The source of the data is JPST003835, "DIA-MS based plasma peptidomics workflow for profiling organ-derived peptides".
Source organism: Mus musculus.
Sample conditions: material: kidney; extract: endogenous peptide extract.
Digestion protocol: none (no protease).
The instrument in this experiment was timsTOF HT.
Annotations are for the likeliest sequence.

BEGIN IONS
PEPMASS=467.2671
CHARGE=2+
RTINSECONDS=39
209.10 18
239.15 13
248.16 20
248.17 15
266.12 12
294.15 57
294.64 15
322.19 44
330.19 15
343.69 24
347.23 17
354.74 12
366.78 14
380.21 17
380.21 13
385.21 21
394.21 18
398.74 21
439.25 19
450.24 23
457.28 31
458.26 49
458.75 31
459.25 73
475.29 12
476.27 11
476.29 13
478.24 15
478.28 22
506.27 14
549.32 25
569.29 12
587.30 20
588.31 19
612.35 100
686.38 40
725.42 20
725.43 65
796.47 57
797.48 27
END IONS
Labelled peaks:
612.35	y5+
459.25	b4+
725.43	y6+
294.15	b5++
796.47	y7+
458.26	p-H2O++
322.19	b3+
686.38	b6+
458.75	p-NH3++
457.28	y4-H2O+
343.69	b6++
450.24	AIHQ internal
478.28	IHQV internal
385.21	b7-H2O++
398.74	y7++
587.30	b5+
248.16	y2+
394.21	b7++
347.23	y3+
266.12	HQ internal
475.29	y4+
569.29	b5-H2O+
ID: HAIHQVTK
Conf.: confident
Modifications: none
Elemental formula: C41H68N14O11
Matched intensity: 72%
Bonds covered: 7 of 7
Protein match: Aspartate aminotransferase, mitochondrial (Got2, P05202)
Position in protein: 423-430
Taxon: Mus musculus
Neutral mass: 932.520 Da